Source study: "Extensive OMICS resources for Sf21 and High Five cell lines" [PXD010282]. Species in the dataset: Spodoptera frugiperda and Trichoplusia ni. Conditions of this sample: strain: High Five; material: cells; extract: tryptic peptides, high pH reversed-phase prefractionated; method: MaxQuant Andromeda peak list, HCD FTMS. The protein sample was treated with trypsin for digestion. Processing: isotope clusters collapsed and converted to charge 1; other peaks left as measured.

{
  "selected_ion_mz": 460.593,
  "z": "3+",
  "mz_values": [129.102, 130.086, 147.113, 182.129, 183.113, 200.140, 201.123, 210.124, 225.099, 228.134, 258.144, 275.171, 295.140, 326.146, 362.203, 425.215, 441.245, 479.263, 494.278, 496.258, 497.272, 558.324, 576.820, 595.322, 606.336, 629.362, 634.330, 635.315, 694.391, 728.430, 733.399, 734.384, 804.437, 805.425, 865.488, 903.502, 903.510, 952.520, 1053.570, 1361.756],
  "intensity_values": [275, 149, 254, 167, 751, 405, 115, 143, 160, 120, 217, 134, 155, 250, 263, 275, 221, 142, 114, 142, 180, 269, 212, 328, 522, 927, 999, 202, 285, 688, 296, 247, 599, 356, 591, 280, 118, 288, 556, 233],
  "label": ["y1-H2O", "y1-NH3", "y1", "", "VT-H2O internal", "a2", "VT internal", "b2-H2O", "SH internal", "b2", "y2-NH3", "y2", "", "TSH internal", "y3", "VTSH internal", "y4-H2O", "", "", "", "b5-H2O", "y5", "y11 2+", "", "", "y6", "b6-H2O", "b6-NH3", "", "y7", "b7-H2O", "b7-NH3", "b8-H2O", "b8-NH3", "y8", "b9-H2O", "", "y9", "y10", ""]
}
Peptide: QVVTSHVAVPSQK
ID confidence: almost certain
Other candidates: n/a
PTMs: none; Chemical formula: C60H102N18O19; Matched intensity: 83%; Precursor neutral mass: 1378.757 Da; Order not shown by the fragments: Q1-V2, V9-P10